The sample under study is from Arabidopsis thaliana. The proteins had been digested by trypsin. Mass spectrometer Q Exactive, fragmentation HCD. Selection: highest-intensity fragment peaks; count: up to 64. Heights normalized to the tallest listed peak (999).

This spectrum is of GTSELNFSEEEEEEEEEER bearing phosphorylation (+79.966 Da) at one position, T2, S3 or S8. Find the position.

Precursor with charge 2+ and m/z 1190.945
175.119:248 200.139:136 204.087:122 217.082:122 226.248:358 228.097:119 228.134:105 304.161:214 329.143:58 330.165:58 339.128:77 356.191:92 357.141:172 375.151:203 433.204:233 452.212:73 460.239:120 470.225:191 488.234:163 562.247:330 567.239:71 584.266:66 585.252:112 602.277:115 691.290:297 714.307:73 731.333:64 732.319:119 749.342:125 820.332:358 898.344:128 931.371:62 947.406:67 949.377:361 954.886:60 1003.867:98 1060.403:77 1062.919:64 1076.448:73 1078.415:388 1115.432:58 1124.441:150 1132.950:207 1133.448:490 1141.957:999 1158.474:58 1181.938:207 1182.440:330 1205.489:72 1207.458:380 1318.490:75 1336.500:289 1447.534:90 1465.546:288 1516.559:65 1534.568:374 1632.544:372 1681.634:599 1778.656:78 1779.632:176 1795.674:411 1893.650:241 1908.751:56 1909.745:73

For b4 at 375.151, y12 at 1632.544 and y14 at 1893.650, S8 gives a match and placement on S3 gives none. With the modification on S8 there is a fit to b4 at 375.151, y12 at 1632.544 and y14 at 1893.650; with it on T2 there is not. The modification sits at S8, so the peptide is GTSELNFS[+79.9663]EEEEEEEEEER.

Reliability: confident, 99%
Identified fragments: 175.119 -> y1, 304.161 -> y2, 433.204 -> y3, 562.247 -> y4, 691.290 -> y5, 820.332 -> y6, 949.377 -> y7, 1078.415 -> y8, 1207.458 -> y9, 1336.500 -> y10, 1465.546 -> y11, 1632.544 -> y12, 1893.650 -> y14, 1003.867 -> y15++, 375.151 -> b4, 488.234 -> b5, 602.277 -> b6, 749.342 -> b7, 931.371 -> y7-H2O, 1060.403 -> y8-H2O, 1318.490 -> y10-H2O, 1447.534 -> y11-H2O, 1534.568 -> y12-H3PO4, 1681.634 -> y13-H3PO4, 1795.674 -> y14-H3PO4, 1908.751 -> y15-H3PO4, 954.886 -> y15-H3PO4++, 1062.919 -> y17-H3PO4++, 228.097 -> b3-H2O, 357.141 -> b4-H2O, 470.225 -> b5-H2O, 584.266 -> b6-H2O, 585.252 -> b6-NH3, 731.333 -> b7-H2O, 732.319 -> b7-NH3, 947.406 -> b9-H3PO4, 1076.448 -> b10-H3PO4, 1205.489 -> b11-H3PO4, 460.239 -> a5, 1141.957 -> p-H3PO4++, 1181.938 -> p-H2O++, 1182.440 -> p-NH3++, 200.139 -> internal-LN-CO, 217.082 -> internal-SE, 228.134 -> internal-LN, 330.165 -> internal-SEL, 1909.745 -> y15-H3PO4 13C